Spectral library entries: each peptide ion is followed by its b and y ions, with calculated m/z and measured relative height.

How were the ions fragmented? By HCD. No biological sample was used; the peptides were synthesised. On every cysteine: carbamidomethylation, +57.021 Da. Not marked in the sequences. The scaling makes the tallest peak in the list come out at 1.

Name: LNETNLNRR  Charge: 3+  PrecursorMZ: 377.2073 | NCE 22
175.119  0.007 y1
223.135  0.003 y3++
228.134  0.054 b2
279.677  0.005 y4++
331.220  0.001 y2
336.699  0.028 y5++
357.177  0.005 b3
387.222  0.118 y6++
445.263  0.001 y3
451.744  0.495 y7++
458.225  0.001 b4
508.765  1.000 y8++
558.347  0.001 y4
572.267  0.001 b5
672.390  0.001 y5

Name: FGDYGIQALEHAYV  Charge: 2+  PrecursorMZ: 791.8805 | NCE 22
118.086  0.016 y1
205.097  0.093 b2
281.150  0.301 y2
320.124  0.346 b3
352.187  0.047 y3
483.187  0.160 b4
489.246  0.169 y4
522.280  0.034 y9++
540.209  0.157 b5
616.291  0.136 b11++
618.288  0.174 y5
632.322  0.119 y11++
651.809  0.667 b12++
653.293  0.398 b6
689.836  0.048 y12++
718.346  0.048 y13++
731.372  0.221 y6
733.341  1.000 b13++
781.352  0.151 b7
802.409  0.375 y7
852.389  0.129 b8
930.468  0.550 y8
965.473  0.091 b9
1043.552  0.129 y9
1094.515  0.049 b10
1100.573  0.454 y10
1231.574  0.073 b11
1263.637  0.123 y11
1302.611  0.230 b12
1378.664  0.029 y12

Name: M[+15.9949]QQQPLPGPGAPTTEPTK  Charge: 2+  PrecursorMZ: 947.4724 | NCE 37
147.113  0.096 y1
248.160  0.107 y2
276.101  0.552 b2
345.213  0.671 y3
404.160  0.611 b3
474.256  0.026 y4
532.218  0.271 b4
575.304  0.087 y5
576.798  0.028 y12++
629.271  0.031 b5
742.355  0.026 b6
773.404  0.752 y7
844.441  0.057 y8
901.463  0.025 y9
998.515  0.277 y10
1055.537  0.100 y11
1152.589  1.000 y12
1265.674  0.033 y13
1362.726  0.209 y14